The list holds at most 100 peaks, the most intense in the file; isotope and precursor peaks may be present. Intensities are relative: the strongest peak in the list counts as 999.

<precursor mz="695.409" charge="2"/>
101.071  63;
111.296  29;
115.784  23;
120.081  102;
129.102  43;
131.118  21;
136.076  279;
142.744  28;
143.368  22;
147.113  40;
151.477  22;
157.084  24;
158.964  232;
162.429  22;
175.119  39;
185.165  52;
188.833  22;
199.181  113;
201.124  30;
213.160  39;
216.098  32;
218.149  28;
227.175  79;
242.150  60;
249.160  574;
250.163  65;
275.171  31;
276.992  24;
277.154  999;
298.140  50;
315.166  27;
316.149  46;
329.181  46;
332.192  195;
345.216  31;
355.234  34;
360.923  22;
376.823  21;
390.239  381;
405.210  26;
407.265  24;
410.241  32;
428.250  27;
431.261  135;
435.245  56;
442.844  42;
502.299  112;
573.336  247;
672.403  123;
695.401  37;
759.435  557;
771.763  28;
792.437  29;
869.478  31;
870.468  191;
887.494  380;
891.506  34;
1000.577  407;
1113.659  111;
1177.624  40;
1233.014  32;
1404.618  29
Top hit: LYILQSVAAVGGAK
P(correct): 99%
PTMs: none; Matched intensity: 82%; Backbone bonds with an ion: 12 of 13; Protein: Uncharacterized protein (NVIE_017570, A0A060HLC3); Position in protein: 441-454; Organism: Nitrososphaera viennensis; Measured neutral mass: 1388.803 Da; Stretches of unproven order: L1-Y2
Annotation:
  277.154 b2
  249.160 a2
  759.435 y9
  1000.577 y11
  390.239 b3
  887.494 y10
  136.076 Y immonium
  573.336 y7
  332.192 y4
  870.468 y10-NH3
  431.261 y5
  672.403 y8
  199.181 int. IL-CO
  502.299 y6
  1113.659 y12
  227.175 int. IL
  250.163 a2 isotope
  101.071 Q immonium
  242.150 int. LQ
  435.245 y10-H2O(2+)
  329.181 int. LQS
  129.102 y1-H2O
  147.113 y1
  355.234 int. ILQ
  216.098 int. QS
  869.478 y10-H2O
  275.171 y3
  201.124 y2-NH3
  218.149 y2
  315.166 y4-NH3
  428.250 int. LQSV

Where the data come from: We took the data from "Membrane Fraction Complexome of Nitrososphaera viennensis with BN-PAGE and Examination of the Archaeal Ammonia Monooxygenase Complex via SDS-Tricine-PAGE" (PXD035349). Taxon: Nitrososphaera viennensis EN76. Sample conditions: strain: EN76; material: membrane fraction; medium: freshwater medium with ammonium chloride and pyruvate; setting: continuous bioreactor culture; extract: n-dodecyl-beta-D-maltoside solubilised membrane proteins, gel bands. Peptides were produced with trypsin as the protease. Which instrument? Q Exactive HF. Where isotope peaks gave a fragment's charge, it was converted to its singly charged m/z.